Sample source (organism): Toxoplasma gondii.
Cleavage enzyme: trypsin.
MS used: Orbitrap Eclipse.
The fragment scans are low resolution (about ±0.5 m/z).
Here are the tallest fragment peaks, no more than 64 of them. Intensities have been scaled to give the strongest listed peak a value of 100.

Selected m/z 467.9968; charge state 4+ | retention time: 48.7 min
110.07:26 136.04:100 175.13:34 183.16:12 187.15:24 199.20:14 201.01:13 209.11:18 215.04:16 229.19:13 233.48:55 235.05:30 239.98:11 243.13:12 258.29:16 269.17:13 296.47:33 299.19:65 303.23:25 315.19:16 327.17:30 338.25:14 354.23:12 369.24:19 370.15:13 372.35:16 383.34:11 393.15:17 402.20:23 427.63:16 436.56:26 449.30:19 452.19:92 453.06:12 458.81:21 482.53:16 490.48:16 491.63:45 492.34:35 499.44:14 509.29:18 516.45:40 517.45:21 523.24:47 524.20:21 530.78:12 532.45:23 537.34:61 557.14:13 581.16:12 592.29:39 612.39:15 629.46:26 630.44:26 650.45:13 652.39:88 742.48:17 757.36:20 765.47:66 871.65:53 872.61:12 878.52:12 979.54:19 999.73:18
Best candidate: HAENASM(ox)LQELLNVKR
Certainty: 99%
Precursor mass error: +0.4 ppm | Source protein: Uncharacterized protein (TGME49_274120, S8GJQ7) | Species: Toxoplasma gondii
Marked peaks:
175.13	y1
303.23	y2
402.20	y3
516.45	y4
629.46	y5
315.19	y5^2
742.48	y6
871.65	y7
999.73	y8
557.14	y9^2
209.11	b2
338.25	b3
452.19	b4
523.24	b5
757.36	b7
592.29	b6-18
110.07	imm(H)
453.06	b4 M+1
524.20	b5 M+1
872.61	y7 M+1